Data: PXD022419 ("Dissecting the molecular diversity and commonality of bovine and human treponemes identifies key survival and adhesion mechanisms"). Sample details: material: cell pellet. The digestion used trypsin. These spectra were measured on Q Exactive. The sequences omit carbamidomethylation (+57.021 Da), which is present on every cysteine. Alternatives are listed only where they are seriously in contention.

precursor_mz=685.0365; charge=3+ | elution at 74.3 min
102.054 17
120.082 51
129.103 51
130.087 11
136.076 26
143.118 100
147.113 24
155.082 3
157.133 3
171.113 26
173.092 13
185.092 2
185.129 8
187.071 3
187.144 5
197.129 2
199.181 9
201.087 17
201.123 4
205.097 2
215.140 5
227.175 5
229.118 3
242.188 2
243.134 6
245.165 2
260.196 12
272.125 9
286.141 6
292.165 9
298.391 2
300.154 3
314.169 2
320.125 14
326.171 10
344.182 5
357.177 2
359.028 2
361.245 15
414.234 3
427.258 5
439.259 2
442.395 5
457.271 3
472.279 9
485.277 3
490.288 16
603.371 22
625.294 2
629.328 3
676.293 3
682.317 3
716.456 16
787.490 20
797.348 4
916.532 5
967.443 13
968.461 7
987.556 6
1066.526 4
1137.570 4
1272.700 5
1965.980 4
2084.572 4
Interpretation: GLDGFYKGEVAEALIETLK, very high
PTMs: none
Elemental formula: C94H149N21O30
Theoretical neutral mass: 2052.0779 Da
Mass error: +4.7 ppm
Matched intensity: 93%
Backbone bonds with an ion: 13 of 18
Protein: Glutathione hydrolase proenzyme (ggt, A0A0B7GPJ9)
Location: 256-274
Residues whose order the peaks leave open: G1-L2, G4-K7, G8-E9
Marked peaks: Imm-E 102.054, Imm-F 120.082, y1-H2O 129.103, y1-NH3 130.087, Imm-Y 136.076, a2 143.118, y1 147.113, AL-CO internal 157.133, b2 171.113, AE-CO internal 173.092, AL internal 185.129, GE internal 187.071, TL-CO internal 187.144, TL-H2O internal 197.129, LI-CO internal 199.181, AE internal 201.087, LD-CO internal 201.123, GF internal 205.097, TL internal 215.140, LI internal 227.175, LD internal 229.118, y2-H2O 242.188, IE internal 243.134, y2 260.196, AEA internal 272.125, b3 286.141, YK internal 292.165, EVA internal 300.154, EAL internal 314.169, DGF internal 320.125, IET-H2O internal 326.171, IET internal 344.182, GEVA internal 357.177, y3 361.245, KGEV internal 414.234, EALI internal 427.258, y4-H2O 472.279, y9-H2O++ 485.277, y4 490.288, y5 603.371, b12-NH3++ 625.294, y6 716.456, y7 787.490, y8 916.532, b9 967.443, y9 987.556, b10 1066.526, b11 1137.570, y12 1272.700